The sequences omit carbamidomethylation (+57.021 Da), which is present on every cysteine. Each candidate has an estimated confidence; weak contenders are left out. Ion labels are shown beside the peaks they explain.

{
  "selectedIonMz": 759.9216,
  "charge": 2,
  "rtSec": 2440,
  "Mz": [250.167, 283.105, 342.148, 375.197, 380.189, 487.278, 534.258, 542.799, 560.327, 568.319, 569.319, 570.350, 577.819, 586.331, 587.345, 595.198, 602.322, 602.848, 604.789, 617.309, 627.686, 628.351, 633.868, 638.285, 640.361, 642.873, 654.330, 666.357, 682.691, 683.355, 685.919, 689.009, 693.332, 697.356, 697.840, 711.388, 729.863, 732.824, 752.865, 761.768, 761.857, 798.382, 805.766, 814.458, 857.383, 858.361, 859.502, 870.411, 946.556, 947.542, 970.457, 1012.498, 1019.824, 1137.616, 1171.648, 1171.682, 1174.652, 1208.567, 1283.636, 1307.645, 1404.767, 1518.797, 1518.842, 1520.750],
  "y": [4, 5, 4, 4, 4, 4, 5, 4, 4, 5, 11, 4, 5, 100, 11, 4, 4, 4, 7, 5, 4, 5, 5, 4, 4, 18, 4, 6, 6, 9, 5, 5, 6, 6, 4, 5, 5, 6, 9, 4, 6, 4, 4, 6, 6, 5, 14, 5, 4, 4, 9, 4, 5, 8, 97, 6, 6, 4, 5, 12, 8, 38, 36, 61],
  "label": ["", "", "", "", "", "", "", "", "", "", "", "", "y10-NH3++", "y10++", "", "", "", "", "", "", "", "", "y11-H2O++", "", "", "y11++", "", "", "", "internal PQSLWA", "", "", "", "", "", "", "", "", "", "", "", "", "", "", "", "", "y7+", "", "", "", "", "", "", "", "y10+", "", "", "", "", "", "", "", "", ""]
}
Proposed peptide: AYIPQSLWADVKK (likely, 80%)
Observed mass: 1517.829 Da

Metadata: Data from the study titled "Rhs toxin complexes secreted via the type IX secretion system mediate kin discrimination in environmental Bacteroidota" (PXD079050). Sample source (organism): Chryseobacterium nematophagum. Recorded for this sample: material: culture supernatant (secreted proteins); time: overnight culture; extract: TCA precipitation. Enzyme used for proteolysis: trypsin. Spectrometer: timsTOF HT.